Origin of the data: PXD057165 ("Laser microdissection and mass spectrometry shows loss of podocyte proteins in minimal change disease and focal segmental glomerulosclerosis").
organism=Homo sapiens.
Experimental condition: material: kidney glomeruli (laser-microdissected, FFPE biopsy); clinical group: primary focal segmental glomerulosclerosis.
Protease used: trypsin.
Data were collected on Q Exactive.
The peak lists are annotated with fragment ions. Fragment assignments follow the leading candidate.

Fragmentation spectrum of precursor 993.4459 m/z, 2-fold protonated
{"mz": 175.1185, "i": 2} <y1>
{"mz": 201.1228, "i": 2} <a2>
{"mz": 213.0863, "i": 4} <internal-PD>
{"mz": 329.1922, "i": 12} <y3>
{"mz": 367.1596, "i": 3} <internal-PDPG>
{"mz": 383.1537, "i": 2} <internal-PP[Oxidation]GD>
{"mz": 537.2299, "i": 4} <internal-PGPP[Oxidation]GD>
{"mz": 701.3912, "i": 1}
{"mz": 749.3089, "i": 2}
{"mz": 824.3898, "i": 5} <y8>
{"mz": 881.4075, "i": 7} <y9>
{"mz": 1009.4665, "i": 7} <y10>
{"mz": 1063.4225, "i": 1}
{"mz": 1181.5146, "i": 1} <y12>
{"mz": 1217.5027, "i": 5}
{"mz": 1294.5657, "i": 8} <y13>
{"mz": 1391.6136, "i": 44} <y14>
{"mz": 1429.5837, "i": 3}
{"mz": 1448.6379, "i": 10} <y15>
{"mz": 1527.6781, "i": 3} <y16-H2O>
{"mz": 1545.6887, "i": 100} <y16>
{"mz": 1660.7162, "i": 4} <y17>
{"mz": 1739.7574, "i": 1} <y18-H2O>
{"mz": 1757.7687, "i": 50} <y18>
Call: DIPDPGPP[Oxidation]GDQGP[Oxidation]P[Oxidation]GPDGPR (35%) or DIPDPGPP[Oxidation]GDQGPP[Oxidation]GP[Oxidation]DGPR (35%) or something unlisted (30%)
Same sequence; the site is what is uncertain.